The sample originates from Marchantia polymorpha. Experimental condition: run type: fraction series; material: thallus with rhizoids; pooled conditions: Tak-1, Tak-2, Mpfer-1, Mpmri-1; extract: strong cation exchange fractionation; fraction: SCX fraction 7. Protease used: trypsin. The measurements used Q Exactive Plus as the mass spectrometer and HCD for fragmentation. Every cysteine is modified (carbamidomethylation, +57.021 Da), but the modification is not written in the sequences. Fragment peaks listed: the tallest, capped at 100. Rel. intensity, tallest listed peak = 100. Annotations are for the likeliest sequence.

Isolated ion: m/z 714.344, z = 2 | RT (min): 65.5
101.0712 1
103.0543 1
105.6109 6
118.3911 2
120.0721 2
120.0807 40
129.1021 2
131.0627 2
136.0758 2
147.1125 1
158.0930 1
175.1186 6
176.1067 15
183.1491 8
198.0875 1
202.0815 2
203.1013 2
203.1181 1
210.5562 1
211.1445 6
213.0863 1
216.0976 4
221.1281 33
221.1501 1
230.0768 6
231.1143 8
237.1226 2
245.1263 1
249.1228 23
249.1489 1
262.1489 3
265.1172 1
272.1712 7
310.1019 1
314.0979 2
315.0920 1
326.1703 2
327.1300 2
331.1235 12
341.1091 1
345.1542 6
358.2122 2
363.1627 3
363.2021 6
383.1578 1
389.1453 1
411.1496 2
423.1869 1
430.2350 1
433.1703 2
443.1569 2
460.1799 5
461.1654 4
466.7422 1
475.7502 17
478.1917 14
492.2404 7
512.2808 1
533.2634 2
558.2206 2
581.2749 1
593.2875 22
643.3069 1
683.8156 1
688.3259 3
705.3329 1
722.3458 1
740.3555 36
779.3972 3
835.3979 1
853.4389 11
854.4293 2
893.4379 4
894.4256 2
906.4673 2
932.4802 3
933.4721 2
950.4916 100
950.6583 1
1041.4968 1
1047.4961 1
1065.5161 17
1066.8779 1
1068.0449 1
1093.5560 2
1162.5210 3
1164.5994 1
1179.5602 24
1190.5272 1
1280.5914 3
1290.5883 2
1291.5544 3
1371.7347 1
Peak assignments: 950.49 (y8) | 120.08 (imm F) | 740.36 (y6) | 221.13 (a2) | 1179.56 (y10) | 249.12 (b2) | 593.29 (y5) | 1065.52 (y9) | 475.75 (y8²⁺) | 478.19 (b4) | 331.12 (int TND) | 853.44 (y7) | 231.11 (b2-H2O) | 183.15 (int PI-CO) | 492.24 (y4) | 175.12 (y1) | 363.20 (y3) | 211.14 (int PI) | 230.08 (int ND) | 345.15 (b3-H2O) | 460.18 (b4-H2O) | 461.17 (b4-NH3) | 216.10 (int TN) | 932.48 (y8-H2O) | 262.15 (y2) | 363.16 (b3) | 688.33 (b6) | 558.22 (b5-NH3) | 202.08 (int ND-CO) | 326.17 (int DPI) | 358.21 (int PIF) | 933.47 (y8-NH3) | 533.26 (y9²⁺) | 327.13 (int NDP) | 466.74 (y8-H2O²⁺) | 158.09 (y1-NH3) | 705.33 (precursor-H2O²⁺) | 213.09 (int DP) | 722.35 (y6-H2O) | 245.13 (y2-NH3) | 198.09 (int TN-H2O) | 835.40 (b7) | 581.27 (y10-H2O²⁺)
Plausible peptides:
- FTNDPIFTETSR, high
Mods: none | Share of listed intensity explained: 81% | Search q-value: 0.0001 | Protein: Uncharacterized protein (Mp_1g18660, A0AAF6ARM6) | Residues whose order the peaks leave open: F1-T2